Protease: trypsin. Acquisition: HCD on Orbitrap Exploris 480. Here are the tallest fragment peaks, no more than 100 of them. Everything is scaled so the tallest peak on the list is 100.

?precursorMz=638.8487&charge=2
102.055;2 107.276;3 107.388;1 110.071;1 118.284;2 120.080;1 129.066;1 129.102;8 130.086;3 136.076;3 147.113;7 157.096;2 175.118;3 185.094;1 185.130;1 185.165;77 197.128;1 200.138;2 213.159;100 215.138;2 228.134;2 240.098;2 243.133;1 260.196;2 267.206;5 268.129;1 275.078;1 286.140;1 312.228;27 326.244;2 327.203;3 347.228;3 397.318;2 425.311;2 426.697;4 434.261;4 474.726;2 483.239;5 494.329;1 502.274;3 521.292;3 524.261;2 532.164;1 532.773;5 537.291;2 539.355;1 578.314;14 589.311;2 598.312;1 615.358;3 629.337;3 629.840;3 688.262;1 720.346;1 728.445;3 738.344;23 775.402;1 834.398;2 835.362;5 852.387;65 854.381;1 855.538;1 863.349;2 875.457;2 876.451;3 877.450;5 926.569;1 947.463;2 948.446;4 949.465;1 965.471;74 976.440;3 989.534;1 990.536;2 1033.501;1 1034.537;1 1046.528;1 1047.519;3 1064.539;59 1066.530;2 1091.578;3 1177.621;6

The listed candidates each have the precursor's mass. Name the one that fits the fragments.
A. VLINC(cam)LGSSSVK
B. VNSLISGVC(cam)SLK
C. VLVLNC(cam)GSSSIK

Candidate C. Matches (b and y ions) = 7 for A, 5 for B and 19 for C.

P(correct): 99%
Annotation: 129.102: y(1)-H2O, 130.086: y(1)-NH3, 147.113: y(1), 185.165: a(2), 200.138: int. LN-CO, 213.159: b(2), 228.134: int. LN, 260.196: y(2), 275.078: int. NC(cam), 312.228: b(3), 326.244: int. LVL, 327.203: int. VLN, 347.228: y(3), 397.318: a(4), 425.311: b(4), 426.697: y(8)²⁺, 434.261: y(4), 474.726: y(9)-NH3²⁺, 483.239: y(9)²⁺, 521.292: y(5), 524.261: y(10)-NH3²⁺, 532.773: y(10)²⁺, 539.355: b(5), 578.314: y(6), 589.311: y(11)²⁺, 629.840: parent-H2O²⁺, 738.344: y(7), 835.362: y(8)-NH3, 852.387: y(8), 947.463: y(9)-H2O, 948.446: y(9)-NH3, 965.471: y(9), 1046.528: y(10)-H2O, 1047.519: y(10)-NH3, 1064.539: y(10), 1177.621: y(11)